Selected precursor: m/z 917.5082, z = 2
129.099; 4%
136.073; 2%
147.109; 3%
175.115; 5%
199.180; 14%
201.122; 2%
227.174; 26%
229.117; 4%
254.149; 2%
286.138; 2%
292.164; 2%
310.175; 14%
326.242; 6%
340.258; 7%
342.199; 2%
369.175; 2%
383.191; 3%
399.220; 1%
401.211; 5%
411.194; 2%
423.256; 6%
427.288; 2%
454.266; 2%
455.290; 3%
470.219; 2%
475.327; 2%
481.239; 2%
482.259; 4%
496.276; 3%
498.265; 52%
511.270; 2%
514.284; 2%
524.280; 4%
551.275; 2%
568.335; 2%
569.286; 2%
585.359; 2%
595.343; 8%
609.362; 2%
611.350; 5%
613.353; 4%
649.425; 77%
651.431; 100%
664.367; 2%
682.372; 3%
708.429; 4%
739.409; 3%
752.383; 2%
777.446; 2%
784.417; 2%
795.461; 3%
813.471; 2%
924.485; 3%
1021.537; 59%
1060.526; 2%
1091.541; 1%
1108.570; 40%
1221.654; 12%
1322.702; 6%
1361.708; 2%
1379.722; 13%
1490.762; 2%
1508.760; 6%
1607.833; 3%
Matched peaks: 401.21 (y3), 498.27 (y4), 611.35 (y5), 739.41 (y6), 924.49 (y8), 1021.54 (y9), 511.27 (y9++), 1108.57 (y10), 1221.65 (y11), 1322.70 (y12), 1379.72 (y13), 1508.76 (y14), 1607.83 (y15), 227.17 (b2), 326.24 (b3), 455.29 (b4), 613.35 (b6), 813.47 (b8), 481.24 (y4-NH3), 1091.54 (y10-NH3), 1361.71 (y13-H2O), 1490.76 (y14-H2O), 595.34 (b6-H2O), 708.43 (b7-H2O), 795.46 (b8-H2O), 199.18 (a2), 427.29 (a4), 585.36 (a6), 201.12 (internal LS), 229.12 (internal VE), 286.14 (internal VEG), 342.20 (internal IVE), 399.22 (internal IVEG), 411.19 (internal PGQQ), 524.28 (internal PGQQL)
Proposed peptide: LIVEGTLSPGQQLPPER
How sure: very strong, 99%
Theoretical neutral mass: 1832.9996 Da
Precursor mass error: +1.2 ppm
Share of listed intensity explained: 54%
Backbone bonds with an ion: 12 of 16
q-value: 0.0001
Organism: Vibrio cholerae
Measured neutral mass: 1833.002 Da

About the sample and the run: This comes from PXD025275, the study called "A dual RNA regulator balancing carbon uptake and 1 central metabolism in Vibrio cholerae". Taxonomy: Vibrio cholerae O1 biovar El Tor str. N16961. Recorded for this sample: material: cell lysate immunoprecipitate; genotype: wild type with empty vector control; treatment: anti-FLAG pull-down; medium: LB; time: mid-log phase. Proteins were digested with trypsin. Which instrument and fragmentation? Q Exactive Plus and HCD.